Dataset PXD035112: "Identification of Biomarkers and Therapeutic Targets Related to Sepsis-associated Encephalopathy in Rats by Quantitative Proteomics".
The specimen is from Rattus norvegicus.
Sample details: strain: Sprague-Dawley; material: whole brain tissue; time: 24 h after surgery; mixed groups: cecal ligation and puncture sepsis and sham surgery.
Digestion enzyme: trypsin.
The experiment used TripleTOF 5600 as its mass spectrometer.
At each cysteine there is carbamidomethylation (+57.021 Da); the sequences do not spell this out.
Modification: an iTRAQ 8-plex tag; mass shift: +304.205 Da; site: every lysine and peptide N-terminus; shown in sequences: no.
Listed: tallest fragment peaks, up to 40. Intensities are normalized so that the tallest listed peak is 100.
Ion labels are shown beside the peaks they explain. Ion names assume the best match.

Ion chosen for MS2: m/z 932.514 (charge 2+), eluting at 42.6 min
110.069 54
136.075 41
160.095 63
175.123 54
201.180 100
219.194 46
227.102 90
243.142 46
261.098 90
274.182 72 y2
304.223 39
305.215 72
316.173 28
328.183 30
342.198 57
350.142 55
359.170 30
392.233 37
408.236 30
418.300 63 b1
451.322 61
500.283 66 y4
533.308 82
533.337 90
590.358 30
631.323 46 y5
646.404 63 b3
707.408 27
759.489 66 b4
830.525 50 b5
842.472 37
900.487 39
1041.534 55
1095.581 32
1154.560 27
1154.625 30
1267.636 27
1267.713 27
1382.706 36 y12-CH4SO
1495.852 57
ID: LDLIAQQM(ox)MPEVR
Probability: 0.75
Alternative assignments: LDLIAQQMM(ox)PEVR, 0.25
Too few site-determining ions to place the modification firmly.
Organism: Rattus norvegicus
Observed mass: 1863.013 Da